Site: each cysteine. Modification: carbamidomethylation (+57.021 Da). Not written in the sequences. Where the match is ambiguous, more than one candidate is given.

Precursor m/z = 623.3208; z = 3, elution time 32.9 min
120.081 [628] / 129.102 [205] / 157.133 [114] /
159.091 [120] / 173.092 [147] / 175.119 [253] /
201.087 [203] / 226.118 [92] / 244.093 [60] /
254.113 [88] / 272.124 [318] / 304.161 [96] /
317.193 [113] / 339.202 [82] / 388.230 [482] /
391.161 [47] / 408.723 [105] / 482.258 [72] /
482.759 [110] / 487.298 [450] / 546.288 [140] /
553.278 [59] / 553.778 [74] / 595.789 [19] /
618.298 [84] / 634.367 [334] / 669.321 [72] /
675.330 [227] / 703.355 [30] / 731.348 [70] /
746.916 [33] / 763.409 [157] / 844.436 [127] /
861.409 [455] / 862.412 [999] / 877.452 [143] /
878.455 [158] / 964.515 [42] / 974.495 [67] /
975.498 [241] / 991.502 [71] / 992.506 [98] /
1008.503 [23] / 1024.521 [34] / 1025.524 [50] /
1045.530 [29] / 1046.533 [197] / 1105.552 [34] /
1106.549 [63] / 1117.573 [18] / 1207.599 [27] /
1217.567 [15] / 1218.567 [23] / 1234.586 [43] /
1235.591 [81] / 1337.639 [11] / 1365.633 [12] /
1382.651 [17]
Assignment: MKDREALFNEFVAAAR
Confidence: 99%
Not ruled out: -
Mods: none; Elemental formula: C82H130N24O24S; Bonds covered: 9 of 15; From protein: Transcription elongation regulator 1 (TCERG1, O14776); Organism: Homo sapiens; Observed mass: 1866.941 Da
Peak identities:
m/z 175.119: y1
m/z 317.193: y3
m/z 388.230: y4
m/z 487.298: y5
m/z 634.367: y6
m/z 763.409: y7
m/z 877.452: y8
m/z 1024.521: y9
m/z 731.348: b6
m/z 844.436: b7
m/z 991.502: b8
m/z 1105.552: b9
m/z 553.278: b9(2+)
m/z 1234.586: b10
m/z 1217.567: b10-NH3
m/z 703.355: a6
m/z 391.161: int FNE
m/z 120.081: imm. F
m/z 553.778: b9(2+) iso1
m/z 878.455: y8 iso1

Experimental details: The specimen is from Homo sapiens. enzyme=trypsin. Fragmentation was carried out by HCD.